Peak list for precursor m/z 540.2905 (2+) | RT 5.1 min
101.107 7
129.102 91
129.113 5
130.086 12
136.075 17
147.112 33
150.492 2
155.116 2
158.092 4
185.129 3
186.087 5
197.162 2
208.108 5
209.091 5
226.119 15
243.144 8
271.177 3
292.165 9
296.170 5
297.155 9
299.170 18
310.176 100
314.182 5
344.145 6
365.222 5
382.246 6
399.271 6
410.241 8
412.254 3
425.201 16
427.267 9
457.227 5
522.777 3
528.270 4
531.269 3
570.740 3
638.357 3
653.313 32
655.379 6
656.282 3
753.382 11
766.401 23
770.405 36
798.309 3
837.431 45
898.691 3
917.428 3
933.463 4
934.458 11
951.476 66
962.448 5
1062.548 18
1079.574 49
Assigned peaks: y(1) 147.112, y(2) 310.176, y(3) 425.201, y(5) 653.313, y(6) 766.401, y(7) 837.431, y(8) 951.476, b(2) 243.144, b(3) 314.182, b(4) 427.267, b(6) 655.379, b(7) 770.405, b(8) 933.463, y(1)-H2O 129.102, y(1)-NH3 130.086, y(2)-H2O 292.165, y(8)-NH3 934.458, b(2)-NH3 226.119, b(3)-H2O 296.170, b(3)-NH3 297.155, b(4)-NH3 410.241, b(6)-NH3 638.357, b(7)-NH3 753.382, a(1) 101.107, a(4) 399.271, prec 1079.574, NA-CO internal 158.092, AI internal 185.129, NA internal 186.087, NAI internal 299.170, IDD internal 344.145, NAII internal 412.254, IIDD internal 457.227, immonium Y 136.075
Proposed sequence: KNAIIDDYK (0.99)
Modified residues: none | Theoretical neutral mass: 1078.5659 Da | Bond coverage: 7 of 8 | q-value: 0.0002 | Neutral mass: 1078.566 Da | Residues the ladder does not order: I5-D6

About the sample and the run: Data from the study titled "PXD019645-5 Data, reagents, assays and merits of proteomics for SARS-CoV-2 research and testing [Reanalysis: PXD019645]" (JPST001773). The protein sample was treated with trypsin for digestion. The measurements were made on Orbitrap Fusion Lumos.